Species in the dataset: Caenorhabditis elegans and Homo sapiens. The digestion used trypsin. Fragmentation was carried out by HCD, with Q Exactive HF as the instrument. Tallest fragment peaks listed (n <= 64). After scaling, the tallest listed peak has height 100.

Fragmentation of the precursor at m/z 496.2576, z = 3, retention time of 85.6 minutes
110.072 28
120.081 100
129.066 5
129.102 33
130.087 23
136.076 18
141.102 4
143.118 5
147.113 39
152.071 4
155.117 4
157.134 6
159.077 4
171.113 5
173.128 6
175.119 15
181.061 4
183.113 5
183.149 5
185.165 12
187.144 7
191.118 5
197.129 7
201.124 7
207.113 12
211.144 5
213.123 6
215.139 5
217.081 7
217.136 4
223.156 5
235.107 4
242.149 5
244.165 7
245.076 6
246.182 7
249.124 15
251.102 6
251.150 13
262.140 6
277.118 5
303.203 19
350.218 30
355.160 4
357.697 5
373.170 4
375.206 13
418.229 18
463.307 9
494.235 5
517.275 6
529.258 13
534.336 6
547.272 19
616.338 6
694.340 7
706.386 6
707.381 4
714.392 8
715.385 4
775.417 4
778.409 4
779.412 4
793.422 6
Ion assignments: 147.11 y1; 246.18 y2; 303.20 y3; 418.23 y4; 547.27 y5; 694.34 y6; 350.22 b3; 463.31 b4; 534.34 b5; 706.39 b7; 793.42 b8; 129.10 y1-H2O; 130.09 y1-NH3; 529.26 y5-H2O; 775.42 b8-H2O; 185.17 a2; 129.07 internal AG; 207.11 internal SF-CO; 217.08 internal EN(+0.98)-CO; 223.16 internal IH-CO; 235.11 internal SF; 242.15 internal IAG; 245.08 internal EN(+0.98); 249.12 internal FE-CO; 251.15 internal IH; 277.12 internal FE; 110.07 immonium H; 120.08 immonium F
Call: VIHIAGDSFEN(+0.98)GVK [firm]
Chemical formula: C66H103N17O22
Calculated mass: 1485.7464 Da
Bond coverage: 10 of 13
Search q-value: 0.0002
Species: Caenorhabditis elegans
Order taken from the database: V1-H3, G6-D7